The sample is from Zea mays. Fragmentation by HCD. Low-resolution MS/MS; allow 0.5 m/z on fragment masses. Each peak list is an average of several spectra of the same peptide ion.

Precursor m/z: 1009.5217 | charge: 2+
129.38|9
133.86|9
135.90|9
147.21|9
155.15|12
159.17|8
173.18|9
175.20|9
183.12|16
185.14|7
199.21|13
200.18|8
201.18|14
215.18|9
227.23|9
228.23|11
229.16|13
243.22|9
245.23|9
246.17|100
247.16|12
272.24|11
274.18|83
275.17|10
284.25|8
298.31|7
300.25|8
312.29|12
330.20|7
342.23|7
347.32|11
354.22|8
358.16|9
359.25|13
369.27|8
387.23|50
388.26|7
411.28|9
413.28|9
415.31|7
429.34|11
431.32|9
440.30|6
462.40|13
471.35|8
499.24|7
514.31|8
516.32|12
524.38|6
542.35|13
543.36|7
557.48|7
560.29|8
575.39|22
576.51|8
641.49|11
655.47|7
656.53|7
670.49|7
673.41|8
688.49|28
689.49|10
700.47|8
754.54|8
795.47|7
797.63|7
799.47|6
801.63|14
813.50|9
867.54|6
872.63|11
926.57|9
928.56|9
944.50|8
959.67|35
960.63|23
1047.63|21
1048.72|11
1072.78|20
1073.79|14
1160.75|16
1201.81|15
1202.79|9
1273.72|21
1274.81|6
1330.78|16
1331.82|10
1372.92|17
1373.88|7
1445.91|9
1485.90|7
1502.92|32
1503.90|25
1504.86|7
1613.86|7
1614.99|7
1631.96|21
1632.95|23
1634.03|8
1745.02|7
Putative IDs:
1) C(+57.02)LIEGDEEISAIILDTVK	99%
Modified residues: carbamidomethylation on C1
Elemental formula: C87H148N20O32S
Explained intensity: 53%
Bonds covered: 13 of 17
Identified fragments:
y1: 147.21
y2-18: 228.23
y2-17: 229.16
a2 or y2: 246.17
b2: 274.18
y3: 347.32
a3: 359.25
b3-18: 369.27
b3: 387.23
b3 13C: 388.26
y4: 462.40
y9-18^2: 471.35
b4: 516.32
y5-18: 557.48
y5: 575.39
y5 13C: 576.51
y6 or b6: 688.49
b7-18: 799.47
y7: 801.63
y8: 872.63
b8-18: 928.56
y9: 959.67
y9 13C: 960.63
y10: 1072.78
y10 13C: 1073.79
y11: 1201.81
y11 13C: 1202.79
y12 or b12: 1330.78
y13: 1445.91
y14-17: 1485.90
y14: 1502.92
y14 13C: 1503.90
y15-18: 1613.86
y15: 1631.96
y15 13C: 1632.95